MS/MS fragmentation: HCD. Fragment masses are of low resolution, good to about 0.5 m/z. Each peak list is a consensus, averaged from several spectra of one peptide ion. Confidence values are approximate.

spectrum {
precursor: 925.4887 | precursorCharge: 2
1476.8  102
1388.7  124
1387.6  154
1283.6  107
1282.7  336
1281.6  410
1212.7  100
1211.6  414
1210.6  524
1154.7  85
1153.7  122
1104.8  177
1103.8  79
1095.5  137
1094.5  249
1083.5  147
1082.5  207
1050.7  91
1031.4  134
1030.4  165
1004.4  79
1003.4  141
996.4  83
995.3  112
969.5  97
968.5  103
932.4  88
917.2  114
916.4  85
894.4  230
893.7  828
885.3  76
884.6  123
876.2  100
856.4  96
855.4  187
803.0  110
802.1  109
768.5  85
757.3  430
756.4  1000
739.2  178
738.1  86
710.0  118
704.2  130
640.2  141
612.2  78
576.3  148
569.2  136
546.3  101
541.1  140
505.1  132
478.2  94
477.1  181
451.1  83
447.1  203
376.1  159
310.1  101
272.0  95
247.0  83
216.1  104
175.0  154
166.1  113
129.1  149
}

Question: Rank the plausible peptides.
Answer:
1. VM(ox)QGHAGANLVPLVASNR [99%]

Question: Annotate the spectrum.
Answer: 175.0 y1, 247.0 b2, 272.0 y2-17, 376.1 y3, 447.1 y4, 541.1 a5, 546.3 y5, 569.2 b5, 612.2 a6, 640.2 b6, 710.0 y14^2, 739.2 y7-17, 756.4 y7, 757.3 y7+i, 855.4 y8, 856.4 y8+i, 876.2 y17^2, 916.4 p-18^2, 968.5 y9, 995.3 b10, 996.4 b10+i, 1082.5 y10, 1083.5 y10+i, 1094.5 b11, 1095.5 b11+i, 1153.7 y11, 1154.7 y11+i, 1210.6 y12, 1211.6 y12+i, 1281.6 y13, 1282.7 y13+i